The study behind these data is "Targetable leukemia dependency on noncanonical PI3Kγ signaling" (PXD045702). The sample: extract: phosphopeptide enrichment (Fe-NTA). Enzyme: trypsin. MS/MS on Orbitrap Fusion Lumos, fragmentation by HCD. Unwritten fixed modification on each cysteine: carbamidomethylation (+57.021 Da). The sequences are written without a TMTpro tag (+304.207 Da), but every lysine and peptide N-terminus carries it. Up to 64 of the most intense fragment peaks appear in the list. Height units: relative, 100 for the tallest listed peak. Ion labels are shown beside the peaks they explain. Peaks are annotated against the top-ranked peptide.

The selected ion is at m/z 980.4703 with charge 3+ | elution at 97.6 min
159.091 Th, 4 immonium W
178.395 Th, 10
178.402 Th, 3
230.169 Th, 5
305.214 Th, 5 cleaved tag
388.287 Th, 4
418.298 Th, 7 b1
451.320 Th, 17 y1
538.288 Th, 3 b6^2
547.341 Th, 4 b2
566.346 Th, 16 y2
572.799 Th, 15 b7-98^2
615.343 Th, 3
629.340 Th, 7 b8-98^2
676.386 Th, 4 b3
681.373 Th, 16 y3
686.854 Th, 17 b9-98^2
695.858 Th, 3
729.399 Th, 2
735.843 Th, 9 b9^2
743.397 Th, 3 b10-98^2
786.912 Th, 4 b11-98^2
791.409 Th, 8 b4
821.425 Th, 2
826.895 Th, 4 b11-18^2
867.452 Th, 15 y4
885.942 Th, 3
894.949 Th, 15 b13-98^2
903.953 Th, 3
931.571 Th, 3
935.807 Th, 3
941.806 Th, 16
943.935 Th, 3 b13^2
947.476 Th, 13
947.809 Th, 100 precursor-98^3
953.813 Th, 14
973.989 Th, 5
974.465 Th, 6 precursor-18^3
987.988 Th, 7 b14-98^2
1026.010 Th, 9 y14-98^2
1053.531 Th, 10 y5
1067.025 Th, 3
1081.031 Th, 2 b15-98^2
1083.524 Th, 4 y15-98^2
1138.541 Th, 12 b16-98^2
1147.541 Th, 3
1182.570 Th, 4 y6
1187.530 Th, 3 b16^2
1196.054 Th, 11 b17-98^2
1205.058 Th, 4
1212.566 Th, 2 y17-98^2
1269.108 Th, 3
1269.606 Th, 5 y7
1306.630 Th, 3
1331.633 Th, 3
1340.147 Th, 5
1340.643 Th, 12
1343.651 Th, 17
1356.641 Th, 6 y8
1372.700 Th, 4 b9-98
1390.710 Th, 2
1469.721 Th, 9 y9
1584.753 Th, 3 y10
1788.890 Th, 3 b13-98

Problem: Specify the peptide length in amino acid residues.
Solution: 18 residues long.

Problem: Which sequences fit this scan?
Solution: LEEDRQS[Phospho]LDLSSEWWDDK (prob. 99%)